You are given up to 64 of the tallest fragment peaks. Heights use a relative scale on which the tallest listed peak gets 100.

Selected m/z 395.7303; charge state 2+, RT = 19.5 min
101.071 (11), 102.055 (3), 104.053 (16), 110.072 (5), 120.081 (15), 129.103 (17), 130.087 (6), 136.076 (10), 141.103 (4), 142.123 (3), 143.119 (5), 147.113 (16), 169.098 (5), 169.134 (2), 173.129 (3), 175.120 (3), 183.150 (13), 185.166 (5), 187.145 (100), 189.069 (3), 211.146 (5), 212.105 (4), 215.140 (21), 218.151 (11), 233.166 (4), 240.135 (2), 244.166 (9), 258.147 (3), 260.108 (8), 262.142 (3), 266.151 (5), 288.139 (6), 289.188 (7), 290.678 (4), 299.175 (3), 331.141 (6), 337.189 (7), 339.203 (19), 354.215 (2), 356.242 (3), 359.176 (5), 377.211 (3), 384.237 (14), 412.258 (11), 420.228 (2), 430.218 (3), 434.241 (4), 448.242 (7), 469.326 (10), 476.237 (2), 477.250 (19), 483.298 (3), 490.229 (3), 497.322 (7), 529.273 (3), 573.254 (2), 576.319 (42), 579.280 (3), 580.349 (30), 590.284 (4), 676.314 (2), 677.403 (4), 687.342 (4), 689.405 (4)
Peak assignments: 147.113 -> y1 +K; 218.151 -> y2 +A; 289.188 -> y3 +A; 420.228 -> y4 +M; 477.250 -> y5 +G; 576.319 -> y6 +V; 689.405 -> y7 +L; 215.140 -> b2 +TL; 129.103 -> y1-18; 130.087 -> y1-17; 187.145 -> a2; 189.069 -> GM internal; 260.108 -> GMA internal; 288.139 -> VGM internal; 359.176 -> VGMA internal; 104.053 -> immonium M
Sequence: TLVGMAAK
Confidence: near certain
Mods: none
Formula: C34H63N9O10S
Monoisotopic mass: 789.4419 Da
Intensity explained: 50%
Cleavages seen: 7 of 7
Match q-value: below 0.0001
Source protein: Iron-sulfur cluster biogenesis chaperone, mitochondrial (SSQ1, Q05931)
Precursor neutral mass: 789.446 Da
Order taken from the database: none

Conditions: Sample: Saccharomyces cerevisiae. Sample conditions: material: mitochondria; genotype: wild type; method: Orbitrap Exploris 480, DDA positive mode. Protease for the digest: trypsin. The fragments were produced by HCD.